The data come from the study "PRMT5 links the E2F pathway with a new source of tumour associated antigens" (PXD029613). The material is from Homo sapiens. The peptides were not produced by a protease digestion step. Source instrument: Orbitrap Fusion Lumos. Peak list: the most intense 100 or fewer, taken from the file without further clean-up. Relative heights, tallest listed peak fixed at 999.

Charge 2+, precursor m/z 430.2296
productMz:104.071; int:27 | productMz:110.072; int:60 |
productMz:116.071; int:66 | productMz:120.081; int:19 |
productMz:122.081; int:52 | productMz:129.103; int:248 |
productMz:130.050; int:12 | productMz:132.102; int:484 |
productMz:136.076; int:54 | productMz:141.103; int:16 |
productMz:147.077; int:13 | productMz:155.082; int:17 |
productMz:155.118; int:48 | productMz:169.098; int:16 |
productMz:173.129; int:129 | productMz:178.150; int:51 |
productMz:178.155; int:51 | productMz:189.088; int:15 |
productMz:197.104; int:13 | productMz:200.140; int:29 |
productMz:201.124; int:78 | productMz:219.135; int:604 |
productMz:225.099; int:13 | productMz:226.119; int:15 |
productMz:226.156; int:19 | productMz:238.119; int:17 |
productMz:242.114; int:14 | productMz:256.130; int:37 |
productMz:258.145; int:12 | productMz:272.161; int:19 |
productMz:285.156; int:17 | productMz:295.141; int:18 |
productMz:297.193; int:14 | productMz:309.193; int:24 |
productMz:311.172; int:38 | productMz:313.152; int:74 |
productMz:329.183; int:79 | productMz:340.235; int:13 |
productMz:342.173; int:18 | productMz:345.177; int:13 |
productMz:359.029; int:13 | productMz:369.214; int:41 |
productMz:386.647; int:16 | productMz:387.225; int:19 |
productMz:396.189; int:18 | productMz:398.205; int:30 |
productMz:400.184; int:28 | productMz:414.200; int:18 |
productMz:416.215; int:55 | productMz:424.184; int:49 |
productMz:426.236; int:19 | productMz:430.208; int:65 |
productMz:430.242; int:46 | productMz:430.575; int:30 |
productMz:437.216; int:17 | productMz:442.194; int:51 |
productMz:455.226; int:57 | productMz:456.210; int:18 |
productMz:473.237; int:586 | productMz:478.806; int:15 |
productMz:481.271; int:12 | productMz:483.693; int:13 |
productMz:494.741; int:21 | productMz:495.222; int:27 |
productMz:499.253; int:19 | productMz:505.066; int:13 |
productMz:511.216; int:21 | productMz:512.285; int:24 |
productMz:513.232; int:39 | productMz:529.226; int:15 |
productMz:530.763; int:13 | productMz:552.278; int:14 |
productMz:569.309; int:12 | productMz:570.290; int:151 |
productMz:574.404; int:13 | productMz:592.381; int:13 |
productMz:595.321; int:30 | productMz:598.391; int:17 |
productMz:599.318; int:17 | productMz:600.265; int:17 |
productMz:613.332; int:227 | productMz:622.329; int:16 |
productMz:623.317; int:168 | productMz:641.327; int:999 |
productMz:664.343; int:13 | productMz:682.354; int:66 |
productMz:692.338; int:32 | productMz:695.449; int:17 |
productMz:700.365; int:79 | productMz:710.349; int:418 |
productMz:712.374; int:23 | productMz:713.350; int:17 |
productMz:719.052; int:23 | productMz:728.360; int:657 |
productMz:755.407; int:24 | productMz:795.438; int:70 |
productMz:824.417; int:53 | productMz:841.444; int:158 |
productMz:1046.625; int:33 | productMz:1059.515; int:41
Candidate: KAESGPASL
Chance of being right: 0.99
Mods: none; Monoisotopic mass: 858.4447 Da; Backbone bonds with an ion: 7 of 8; Organism: Homo sapiens; Neutral mass: 858.445 Da; Residues the ladder does not order: K1-A2
Interpreted peaks: {"641.33": "b7", "728.36": "b8", "219.14": "y2", "473.24": "b5", "132.10": "y1", "710.35": "b8-H2O", "613.33": "a7", "623.32": "b7-H2O", "570.29": "b6", "700.37": "a8", "329.18": "b3", "201.12": "y2-H2O", "313.15": "SGPA internal", "455.23": "b5-H2O", "416.22": "b4", "369.21": "y4-H2O", "311.17": "b3-H2O", "256.13": "PAS internal", "398.21": "b4-H2O", "200.14": "b2", "272.16": "y3-H2O", "426.24": "y5-H2O", "387.23": "y4", "456.21": "b5-NH3", "713.35": "y8-H2O", "155.08": "GP internal", "238.12": "PAS-H2O internal", "141.10": "PA-CO internal", "169.10": "PA internal", "226.12": "GPA internal", "242.11": "SGP internal", "552.28": "b6-H2O"}